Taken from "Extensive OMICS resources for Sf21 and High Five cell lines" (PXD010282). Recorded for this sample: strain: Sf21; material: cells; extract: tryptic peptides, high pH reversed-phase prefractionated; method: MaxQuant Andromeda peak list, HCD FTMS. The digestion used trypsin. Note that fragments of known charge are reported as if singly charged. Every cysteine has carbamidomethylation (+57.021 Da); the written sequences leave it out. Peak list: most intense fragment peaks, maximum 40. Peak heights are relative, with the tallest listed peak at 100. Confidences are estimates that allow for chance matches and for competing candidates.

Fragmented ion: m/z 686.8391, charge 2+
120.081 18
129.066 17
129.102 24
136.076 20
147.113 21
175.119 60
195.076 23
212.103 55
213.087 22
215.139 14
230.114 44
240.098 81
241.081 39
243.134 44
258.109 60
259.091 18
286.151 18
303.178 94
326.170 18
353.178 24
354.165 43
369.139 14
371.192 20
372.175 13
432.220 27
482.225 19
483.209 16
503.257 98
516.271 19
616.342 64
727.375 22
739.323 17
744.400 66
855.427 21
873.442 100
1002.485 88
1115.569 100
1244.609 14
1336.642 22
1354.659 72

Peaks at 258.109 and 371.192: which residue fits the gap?
The spacing of 113.083 matches leucine or isoleucine (L/I), whose residue mass is 113.084.

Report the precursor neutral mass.
Neutral mass = 2 × (m/z − 1.00728) = 1371.664 Da.

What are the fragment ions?
175.119 (y1) | 215.139 (int. EL-CO) | 230.114 (a2) | 240.098 (b2-H2O) | 241.081 (b2-NH3) | 243.134 (int. EL) | 258.109 (b2) | 259.091 (int. EE) | 286.151 (y2-NH3) | 303.178 (y2) | 353.178 (b3-H2O) | 354.165 (b3-NH3) | 371.192 (b3) | 372.175 (int. ELE) | 432.220 (y3) | 482.225 (b4-H2O) | 483.209 (b4-NH3) | 503.257 (y4) | 616.342 (y5) | 727.375 (y6-NH3) | 739.323 (b6-H2O) | 744.400 (y6) | 855.427 (y7-H2O) | 873.442 (y7) | 1002.485 (y8) | 1115.569 (y9) | 1244.609 (y10)

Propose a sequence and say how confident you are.
QELEEQIAEQR
Probability: 0.99